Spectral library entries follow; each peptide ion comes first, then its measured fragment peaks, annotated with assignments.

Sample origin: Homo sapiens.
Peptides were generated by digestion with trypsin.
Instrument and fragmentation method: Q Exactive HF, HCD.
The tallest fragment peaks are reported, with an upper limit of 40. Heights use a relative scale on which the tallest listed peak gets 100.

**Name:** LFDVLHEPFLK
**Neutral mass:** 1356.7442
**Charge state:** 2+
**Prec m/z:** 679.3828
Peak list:
- 101.072 18
- 102.056 16 imm(E)
- 110.072 21 imm(H)
- 120.082 100 imm(F)
- 129.103 27 y1-H2O
- 130.066 19
- 130.087 17 y1-NH3
- 136.076 34
- 147.114 32 y1
- 159.092 11
- 173.130 11
- 175.120 28
- 183.150 12
- 197.130 12
- 201.124 17
- 215.140 11
- 233.166 22 a2
- 234.124 40
- 243.097 10
- 244.165 13
- 245.076 15
- 261.161 12 b2
- 262.120 25
- 319.142 14
- 376.188 18 b3
- 446.275 11
- 447.269 11
- 504.321 19 y4
- 571.396 21
- 622.837 12 y10++
- 670.464 28
- 690.362 11
- 770.426 16 y6
- 783.546 21
- 883.501 13 y7
- 890.477 22
- 1038.541 13
- 1094.572 22
- 1095.576 50
- 1097.596 12 y9
//
Estimated probability: 99%

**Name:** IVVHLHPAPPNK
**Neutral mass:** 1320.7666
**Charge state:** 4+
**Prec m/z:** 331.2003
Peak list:
- 110.072 41 imm(H)
- 115.087 16
- 120.082 44
- 129.103 100 y1-H2O
- 130.087 39 y1-NH3
- 136.076 16
- 141.102 14
- 143.119 11
- 147.113 87 y1
- 157.134 20
- 159.091 15
- 170.061 20
- 171.150 17
- 173.129 12
- 174.993 25
- 175.120 31
- 176.990 51
- 185.166 47 a2
- 201.124 11
- 213.161 13 b2
- 218.152 12
- 251.151 18
- 252.999 10
- 261.157 13 y2
- 273.043 24
- 285.038 11
- 286.047 14
- 294.182 20
- 298.668 11
- 322.184 15
- 327.167 18
- 350.220 19 b6++
- 358.210 25 y3
- 375.236 20
- 394.147 11
- 455.263 51 y4
- 474.306 20
- 518.319 12
- 586.347 10
- 699.429 10 b6
//
Estimated probability: 99%